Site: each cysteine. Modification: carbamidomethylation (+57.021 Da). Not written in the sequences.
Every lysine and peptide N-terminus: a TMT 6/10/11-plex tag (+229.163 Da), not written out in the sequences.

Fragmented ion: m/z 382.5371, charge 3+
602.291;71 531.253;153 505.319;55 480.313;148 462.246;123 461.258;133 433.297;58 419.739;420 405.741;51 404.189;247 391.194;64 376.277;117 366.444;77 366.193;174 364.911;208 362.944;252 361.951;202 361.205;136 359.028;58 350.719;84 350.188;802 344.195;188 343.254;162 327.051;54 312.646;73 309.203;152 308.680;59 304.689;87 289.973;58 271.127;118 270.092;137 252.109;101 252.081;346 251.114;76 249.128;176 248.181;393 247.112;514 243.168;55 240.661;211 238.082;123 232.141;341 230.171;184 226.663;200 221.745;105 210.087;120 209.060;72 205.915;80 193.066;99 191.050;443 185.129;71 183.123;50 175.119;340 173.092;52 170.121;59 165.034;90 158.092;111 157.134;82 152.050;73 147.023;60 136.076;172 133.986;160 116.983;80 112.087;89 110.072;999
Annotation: 175.119 y1 +R, 391.194 y3 +SE, 343.254 b1 +I, 480.313 b2 +H, 240.661 b2(2+), 304.689 b4(2+) +AG, 158.092 y1-17, 531.253 y5-64, 602.291 y6-64, 361.205 precursor-64(3+), 110.072 immonium H, 112.087 immonium R-17, 230.171 tag ion
Best candidate: IHAGM[+15.9949]SER - probable
Modifications: oxidation on M5
Formula: C44[13C]4H81N14[15N]O15S
Theoretical neutral mass: 1144.5862 Da
Error: +2.9 ppm
Measured neutral mass: 1144.589 Da
Order not fixed by the main ion series: A3-G4, S6-E7

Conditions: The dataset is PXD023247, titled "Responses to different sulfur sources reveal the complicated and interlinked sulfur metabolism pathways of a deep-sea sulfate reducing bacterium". Derived from Oceanidesulfovibrio marinus. Conditions of this sample: run type: fraction series; strain: CS1; material: cells. Digestion of the proteins employed trypsin. Fragmentation: HCD; instrument: Q Exactive Plus.